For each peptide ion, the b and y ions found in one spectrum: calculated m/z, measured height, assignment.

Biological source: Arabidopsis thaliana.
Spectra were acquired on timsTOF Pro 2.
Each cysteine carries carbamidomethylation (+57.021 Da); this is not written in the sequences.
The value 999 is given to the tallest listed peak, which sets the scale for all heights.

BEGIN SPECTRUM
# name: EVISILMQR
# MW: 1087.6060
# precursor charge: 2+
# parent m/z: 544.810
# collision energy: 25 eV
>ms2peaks
229.118 <588> [b2]
303.178 <955> [y2]
342.202 <702> [b3]
434.218 <999> [y3]
547.302 <683> [y4]
660.386 <544> [y5]
747.418 <803> [y6]
860.502 <797> [y7]
END SPECTRUM

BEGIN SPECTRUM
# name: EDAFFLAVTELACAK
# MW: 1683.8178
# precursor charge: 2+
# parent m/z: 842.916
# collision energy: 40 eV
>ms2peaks
245.077 <999> [b2]
463.182 <876> [b4]
610.251 <434> [b5]
691.344 <239> [y6]
792.392 <970> [y7]
794.372 <478> [b7]
891.460 <680> [y8]
893.440 <579> [b8]
962.498 <992> [y9]
1075.582 <275> [y10]
1222.650 <65> [y11]
END SPECTRUM

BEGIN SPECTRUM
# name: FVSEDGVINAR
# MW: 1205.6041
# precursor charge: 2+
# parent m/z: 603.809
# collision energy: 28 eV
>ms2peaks
246.156 <999> [y2]
473.283 <738> [y4]
572.352 <932> [y5]
578.246 <515> [b5]
629.373 <492> [y6]
635.267 <887> [b6]
744.400 <261> [y7]
873.442 <723> [y8]
960.474 <932> [y9]
961.463 <738> [b9]
END SPECTRUM

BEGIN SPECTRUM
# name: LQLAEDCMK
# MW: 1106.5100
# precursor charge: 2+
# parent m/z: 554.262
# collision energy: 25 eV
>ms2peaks
242.150 <270> [b2]
438.184 <881> [y3]
553.211 <359> [y4]
555.314 <594> [b5]
682.253 <523> [y5]
753.291 <494> [y6]
866.375 <999> [y7]
994.433 <388> [y8]
END SPECTRUM

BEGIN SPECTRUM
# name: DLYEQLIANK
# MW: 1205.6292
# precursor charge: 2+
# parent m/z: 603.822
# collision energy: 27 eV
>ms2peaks
261.156 <542> [y2]
332.193 <442> [y3]
445.277 <373> [y4]
521.224 <472> [b4]
558.361 <442> [y5]
686.420 <124> [y6]
762.367 <263> [b6]
815.462 <408> [y7]
946.488 <278> [b8]
978.525 <999> [y8]
END SPECTRUM

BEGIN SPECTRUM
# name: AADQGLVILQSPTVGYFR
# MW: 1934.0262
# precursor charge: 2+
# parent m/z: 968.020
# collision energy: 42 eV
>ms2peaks
322.187 <999> [y2]
443.188 <643> [b5]
542.272 <482> [y4]
556.273 <839> [b6]
655.341 <210> [b7]
768.425 <664> [b8]
839.441 <636> [y7]
881.509 <740> [b9]
926.473 <873> [y8]
1009.568 <517> [b10]
1054.532 <587> [y9]
1096.600 <265> [b11]
1167.616 <503> [y10]
1280.700 <63> [y11]
1379.768 <461> [y12]
END SPECTRUM

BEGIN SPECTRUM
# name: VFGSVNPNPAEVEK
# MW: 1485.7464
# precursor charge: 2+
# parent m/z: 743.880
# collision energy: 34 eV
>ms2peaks
391.198 <623> [b4]
490.266 <335> [b5]
504.266 <999> [y4]
575.304 <304> [y5]
604.309 <98> [b6]
672.356 <314> [y6]
786.399 <371> [y7]
815.405 <540> [b8]
883.452 <917> [y8]
997.495 <463> [y9]
1096.563 <258> [y10]
1183.595 <232> [y11]
1240.617 <762> [y12]
END SPECTRUM

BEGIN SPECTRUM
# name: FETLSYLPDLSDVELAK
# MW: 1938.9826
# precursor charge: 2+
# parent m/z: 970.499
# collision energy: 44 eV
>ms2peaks
331.234 <509> [y3]
378.166 <690> [b3]
460.277 <751> [y4]
578.282 <623> [b5]
674.372 <999> [y6]
741.345 <272> [b6]
761.404 <309> [y7]
854.429 <605> [b7]
989.515 <327> [y9]
1086.568 <829> [y10]
1199.652 <436> [y11]
1609.763 <497> [b14]
END SPECTRUM

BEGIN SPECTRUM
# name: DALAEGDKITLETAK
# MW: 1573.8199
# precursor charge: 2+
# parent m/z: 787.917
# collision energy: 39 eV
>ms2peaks
300.155 <999> [b3]
662.372 <767> [y6]
775.456 <209> [y7]
1014.510 <383> [b10]
1018.578 <383> [y9]
1075.599 <441> [y10]
1204.642 <447> [y11]
1275.679 <308> [y12]
END SPECTRUM

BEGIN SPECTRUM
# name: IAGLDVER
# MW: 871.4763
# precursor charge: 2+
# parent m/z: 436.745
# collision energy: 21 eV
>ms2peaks
403.230 <61> [y3]
518.257 <409> [y4]
631.341 <224> [y5]
688.362 <999> [y6]
759.400 <416> [y7]
END SPECTRUM

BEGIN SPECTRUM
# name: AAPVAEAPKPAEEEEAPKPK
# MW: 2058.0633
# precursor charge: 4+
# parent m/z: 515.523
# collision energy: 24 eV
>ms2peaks
244.166 <553> [y2]
410.240 <999> [b5]
469.313 <106> [y4]
540.350 <484> [y5]
612.809 <728> [y11^2+]
669.393 <462> [y6]
725.383 <494> [y13^2+]
760.901 <473> [y14^2+]
1224.611 <377> [y11]
END SPECTRUM

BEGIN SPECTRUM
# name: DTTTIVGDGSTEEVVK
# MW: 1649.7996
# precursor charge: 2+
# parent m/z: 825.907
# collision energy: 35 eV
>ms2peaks
419.177 <689> [b4]
532.261 <704> [b5]
631.330 <484> [b6]
704.383 <553> [y6]
803.378 <908> [b8]
848.436 <711> [y8]
1020.484 <961> [y10]
1119.553 <999> [y11]
1232.637 <522> [y12]
END SPECTRUM

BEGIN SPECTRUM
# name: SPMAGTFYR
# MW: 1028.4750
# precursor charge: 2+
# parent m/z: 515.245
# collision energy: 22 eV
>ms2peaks
338.182 <363> [y2]
444.191 <389> [b5]
485.251 <471> [y3]
586.298 <670> [y4]
643.320 <783> [y5]
714.357 <999> [y6]
845.397 <480> [y7]
END SPECTRUM

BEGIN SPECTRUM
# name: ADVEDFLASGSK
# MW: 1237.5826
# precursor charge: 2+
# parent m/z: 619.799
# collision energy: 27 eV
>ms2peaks
291.166 <964> [y3]
415.182 <866> [b4]
449.235 <999> [y5]
677.278 <575> [b6]
709.388 <681> [y7]
790.362 <221> [b7]
824.415 <575> [y8]
953.457 <946> [y9]
1052.526 <663> [y10]
END SPECTRUM